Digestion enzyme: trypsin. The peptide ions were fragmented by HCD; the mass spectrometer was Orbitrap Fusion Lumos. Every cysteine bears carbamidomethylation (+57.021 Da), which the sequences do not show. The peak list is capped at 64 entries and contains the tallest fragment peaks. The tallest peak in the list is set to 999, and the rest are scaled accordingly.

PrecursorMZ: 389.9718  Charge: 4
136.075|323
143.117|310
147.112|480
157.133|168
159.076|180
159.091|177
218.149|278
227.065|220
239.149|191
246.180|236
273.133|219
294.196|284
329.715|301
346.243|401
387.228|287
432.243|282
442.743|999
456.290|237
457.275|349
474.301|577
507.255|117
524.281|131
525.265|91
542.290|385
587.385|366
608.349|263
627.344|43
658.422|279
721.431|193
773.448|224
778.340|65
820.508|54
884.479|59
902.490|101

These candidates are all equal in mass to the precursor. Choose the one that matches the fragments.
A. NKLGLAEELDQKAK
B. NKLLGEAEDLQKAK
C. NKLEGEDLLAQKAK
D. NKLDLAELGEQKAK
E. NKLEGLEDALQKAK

NKLEGLEDALQKAK, choice E. Matching b and y ions: 5 for A, 8 for B, 7 for C, 8 for D and 12 for E.

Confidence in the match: 99%
Annotated peaks: y1 at 147.11 | y2 at 218.15 | y5^2+ at 294.20 | y6^2+ at 329.72 | y3 at 346.24 | y7^2+ at 387.23 | y8-H2O^2+ at 442.74 | y4-H2O at 456.29 | y4-NH3 at 457.28 | y4 at 474.30 | b5-H2O at 524.28 | b5-NH3 at 525.27 | b5 at 542.29 | y5 at 587.39 | y6 at 658.42 | y7 at 773.45 | y8-H2O at 884.48 | y8 at 902.49